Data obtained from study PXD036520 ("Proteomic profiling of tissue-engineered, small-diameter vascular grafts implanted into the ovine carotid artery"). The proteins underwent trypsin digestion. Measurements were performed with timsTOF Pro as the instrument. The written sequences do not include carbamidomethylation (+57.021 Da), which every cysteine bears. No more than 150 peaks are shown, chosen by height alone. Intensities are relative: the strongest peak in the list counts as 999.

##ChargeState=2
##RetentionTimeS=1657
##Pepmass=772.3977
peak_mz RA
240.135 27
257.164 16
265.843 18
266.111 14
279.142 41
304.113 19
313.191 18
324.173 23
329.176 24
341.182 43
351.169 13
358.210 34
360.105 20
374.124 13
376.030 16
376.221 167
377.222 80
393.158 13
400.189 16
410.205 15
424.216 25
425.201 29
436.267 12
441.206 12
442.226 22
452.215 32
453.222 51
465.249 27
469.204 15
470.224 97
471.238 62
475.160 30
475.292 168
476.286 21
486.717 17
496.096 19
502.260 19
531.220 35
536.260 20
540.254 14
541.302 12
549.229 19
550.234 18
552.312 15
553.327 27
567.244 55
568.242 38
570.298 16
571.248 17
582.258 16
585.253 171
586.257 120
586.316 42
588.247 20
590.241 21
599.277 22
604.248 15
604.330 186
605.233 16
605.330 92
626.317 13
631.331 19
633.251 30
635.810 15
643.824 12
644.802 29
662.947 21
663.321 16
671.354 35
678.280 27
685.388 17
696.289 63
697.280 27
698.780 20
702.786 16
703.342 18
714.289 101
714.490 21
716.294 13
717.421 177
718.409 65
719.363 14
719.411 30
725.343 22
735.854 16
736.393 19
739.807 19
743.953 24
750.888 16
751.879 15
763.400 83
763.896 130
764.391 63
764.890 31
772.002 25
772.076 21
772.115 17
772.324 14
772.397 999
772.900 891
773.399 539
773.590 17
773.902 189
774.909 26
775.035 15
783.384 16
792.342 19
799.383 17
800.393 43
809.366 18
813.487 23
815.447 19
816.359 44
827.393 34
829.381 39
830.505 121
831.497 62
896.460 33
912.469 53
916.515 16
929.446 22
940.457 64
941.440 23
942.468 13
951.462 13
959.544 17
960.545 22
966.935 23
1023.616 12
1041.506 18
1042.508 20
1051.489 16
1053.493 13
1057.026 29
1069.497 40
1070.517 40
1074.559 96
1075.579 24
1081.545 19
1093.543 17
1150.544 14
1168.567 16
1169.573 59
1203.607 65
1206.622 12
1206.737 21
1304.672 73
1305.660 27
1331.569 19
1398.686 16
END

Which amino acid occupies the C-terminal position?
K (lysine).

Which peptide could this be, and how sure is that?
{"[-17.0265]-QKTEDELLEVTQK": "99%"}

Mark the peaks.
y3 = 376.221, y4 = 475.292, y5 = 604.330, y6 = 717.421, y7 = 830.505, y8 = 959.544, y9 = 1074.559, y10 = 1203.607, y11 = 1304.672, b2 = 240.135, b3 = 341.182, b4 = 470.224, b5 = 585.253, b6 = 714.289, b7 = 827.393, b8 = 940.457, b9 = 1069.497, b10 = 1168.567, y3-H2O = 358.210, y5-H2O = 586.316, y7-NH3 = 813.487, y11-H2O(2+) = 643.824, b4-H2O = 452.215, b5-H2O = 567.244, b6-H2O = 696.289, b6-NH3 = 697.280, b7-H2O = 809.366, b9-H2O = 1051.489, b10-H2O = 1150.544, b11-H2O(2+) = 626.317, a3 = 313.191, a7 = 799.383, a8 = 912.469, a9 = 1041.506, precursor-H2O(2+) = 763.400, precursor-NH3(2+) = 763.896, precursor(2+) = 772.397, y3 iso1 = 377.222, b5 iso1 = 586.257, y5 iso1 = 605.330, precursor-NH3(2+) iso1 = 764.391, precursor-NH3(2+) iso2 = 764.890, precursor(2+) iso1 = 772.900, precursor(2+) iso2 = 773.399, precursor(2+) iso3 = 773.902, a9 iso1 = 1042.508

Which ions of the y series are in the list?
y3, y4, y5, y6, y7, y8, y9, y10 and y11.